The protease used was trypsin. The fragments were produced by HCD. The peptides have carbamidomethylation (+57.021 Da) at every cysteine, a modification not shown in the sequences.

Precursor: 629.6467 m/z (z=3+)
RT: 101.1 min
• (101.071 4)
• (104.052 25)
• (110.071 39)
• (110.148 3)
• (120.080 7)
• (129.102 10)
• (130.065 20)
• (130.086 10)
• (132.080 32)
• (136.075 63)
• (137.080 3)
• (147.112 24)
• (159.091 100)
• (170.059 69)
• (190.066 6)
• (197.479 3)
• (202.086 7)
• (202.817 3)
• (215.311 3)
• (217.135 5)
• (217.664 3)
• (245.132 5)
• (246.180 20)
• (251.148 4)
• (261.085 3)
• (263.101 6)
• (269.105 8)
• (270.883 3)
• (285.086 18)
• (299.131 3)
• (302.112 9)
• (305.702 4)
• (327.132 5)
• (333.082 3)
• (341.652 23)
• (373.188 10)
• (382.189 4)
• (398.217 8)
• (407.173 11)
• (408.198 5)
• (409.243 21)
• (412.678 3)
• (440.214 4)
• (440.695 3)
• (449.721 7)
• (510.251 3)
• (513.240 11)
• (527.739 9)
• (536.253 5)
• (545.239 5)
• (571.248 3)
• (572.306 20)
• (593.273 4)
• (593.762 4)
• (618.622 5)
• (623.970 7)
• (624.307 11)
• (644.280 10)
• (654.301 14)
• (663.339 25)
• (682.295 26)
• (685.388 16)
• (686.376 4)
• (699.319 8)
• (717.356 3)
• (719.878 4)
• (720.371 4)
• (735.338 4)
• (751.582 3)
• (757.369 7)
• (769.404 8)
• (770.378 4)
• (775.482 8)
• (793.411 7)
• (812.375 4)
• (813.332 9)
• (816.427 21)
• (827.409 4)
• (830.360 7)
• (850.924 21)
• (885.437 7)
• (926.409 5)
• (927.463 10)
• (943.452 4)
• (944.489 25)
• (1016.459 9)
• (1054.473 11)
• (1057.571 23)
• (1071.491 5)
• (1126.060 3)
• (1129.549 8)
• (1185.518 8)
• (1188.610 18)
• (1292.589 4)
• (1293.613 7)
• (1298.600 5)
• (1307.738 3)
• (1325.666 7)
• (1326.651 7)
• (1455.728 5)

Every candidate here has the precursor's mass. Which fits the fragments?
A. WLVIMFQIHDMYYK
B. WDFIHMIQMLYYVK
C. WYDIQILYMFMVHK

B.

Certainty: secure
Ion assignments:
  159.091 imm W
  136.075 imm Y
  110.071 imm H
  944.489 y7
  104.052 imm M
  663.339 y10^2
  147.112 y1
  1057.571 y8
  816.427 y6
  409.243 y3
  850.924 y13^2
  246.180 y2
  572.306 y4
  1188.610 y9
  685.388 y5
  624.307 p-17^3 isotope
  1054.473 b8-17
  513.240 internal DFIH
  129.102 y1-18
  373.188 internal MIQ
  927.463 y7-17
  130.086 y1-17
  302.112 b2
  527.739 b8-17^2
  398.217 internal FIH
  1185.518 b9-17
  699.319 b5
  269.105 internal HM
  1325.666 y10
  830.360 b6
  623.970 p-17^3
  120.080 imm F
  793.411 y12^2
  263.101 internal DF
  1298.600 b10-17
  536.253 b8^2
  245.132 internal MI
  217.135 internal MI-28
  327.132 internal YY
  1071.491 b8
  719.878 y11^2
  440.214 internal LYY
  382.189 internal IHM
  943.452 b7
  101.071 imm Q
  812.375 b12-18^2
  251.148 internal IH
  137.080 imm Y isotope